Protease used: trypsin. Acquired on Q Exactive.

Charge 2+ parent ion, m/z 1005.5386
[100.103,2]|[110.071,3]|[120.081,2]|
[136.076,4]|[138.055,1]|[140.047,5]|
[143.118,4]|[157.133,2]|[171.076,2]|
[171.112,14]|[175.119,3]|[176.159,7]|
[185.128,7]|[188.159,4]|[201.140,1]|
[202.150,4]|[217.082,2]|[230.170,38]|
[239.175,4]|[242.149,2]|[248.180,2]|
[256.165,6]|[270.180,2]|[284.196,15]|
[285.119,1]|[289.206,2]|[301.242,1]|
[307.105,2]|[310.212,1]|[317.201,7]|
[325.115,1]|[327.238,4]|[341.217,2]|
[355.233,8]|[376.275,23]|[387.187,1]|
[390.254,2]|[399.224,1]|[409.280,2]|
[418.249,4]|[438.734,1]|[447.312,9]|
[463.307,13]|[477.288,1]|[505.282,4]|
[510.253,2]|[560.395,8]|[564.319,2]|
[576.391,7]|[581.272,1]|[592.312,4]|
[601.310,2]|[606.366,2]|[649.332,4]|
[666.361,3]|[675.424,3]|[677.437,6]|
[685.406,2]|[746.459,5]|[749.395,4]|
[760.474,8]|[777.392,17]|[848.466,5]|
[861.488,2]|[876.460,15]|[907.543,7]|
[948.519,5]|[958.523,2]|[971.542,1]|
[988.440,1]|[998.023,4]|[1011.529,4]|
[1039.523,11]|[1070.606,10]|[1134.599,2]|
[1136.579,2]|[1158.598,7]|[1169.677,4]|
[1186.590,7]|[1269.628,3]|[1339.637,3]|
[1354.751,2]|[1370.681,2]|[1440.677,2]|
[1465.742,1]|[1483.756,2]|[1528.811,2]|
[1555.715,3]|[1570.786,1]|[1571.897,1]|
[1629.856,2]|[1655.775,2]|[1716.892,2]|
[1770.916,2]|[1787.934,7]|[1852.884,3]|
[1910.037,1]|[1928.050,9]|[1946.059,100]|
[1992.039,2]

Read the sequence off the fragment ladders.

The 2+ precursor ion, m/z 1005.5386, has neutral mass 2009.063 Da.

The y ladder begins at 19.018 (water plus a proton) and is read from the C-terminus:
y1 376.275: +357.257 = K(+229.16)
y2 463.307: +87.032 = S
y3 576.391: +113.084 = L/I
y4 677.437: +101.046 = T
y6 971.542: +294.105 = possibly F + M(+15.99), or M + Y (order not shown)
y7 1134.599: +163.057 = Y
Between the last y ion and the whole peptide (MH+): 875.47 = a stretch that the mass alone does not identify

We read the b series from the N-terminus, starting from a proton (1.007):
b1 317.201: +316.194 = S with the terminal +229.16
b2 418.249: +101.048 = T
b3 505.282: +87.033 = S
b4 592.312: +87.030 = S
b5 649.332: +57.020 = G
b6 777.392: +128.060 = Q
b7 876.460: +99.068 = V
b8 1039.523: +163.063 = Y
b9 1186.590: +147.067 = F

Joining the ladders at b 1186.590 and y 677.437: 147.05 = M(+15.99)

Calculated mass 2009.055 Da; matched peptide [TMT6plex]-STSSGQVYFM[Oxidation]TLSK[TMT6plex]. The ladders do not distinguish L from I.

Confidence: almost certain
Fragment assignments:
mz,ion
230.170,cleaved tag
376.275,y1
777.392,b6
876.460,b7
463.307,y2
1039.523,b8
1070.606,y7-CH4SO
760.474,y5-CH4SO
1158.598,a9
907.543,y6-CH4SO
317.201,b1
576.391,y3
1186.590,b9
677.437,y4
848.466,a7
1169.677,y8-CH4SO
505.282,b3
649.332,b5
592.312,b4
136.076,imm Y
749.395,a6
418.249,b2
1011.529,a8
1269.628,b10-CH4SO
1370.681,b11-CH4SO
289.206,a1
390.254,a2
120.081,imm F
1134.599,y7
1483.756,b12-CH4SO
1528.811,y12-CH4SO
1629.856,y13-CH4SO
564.319,a4
1354.751,y10-CH4SO
971.542,y6
477.288,a3
1570.786,b13-CH4SO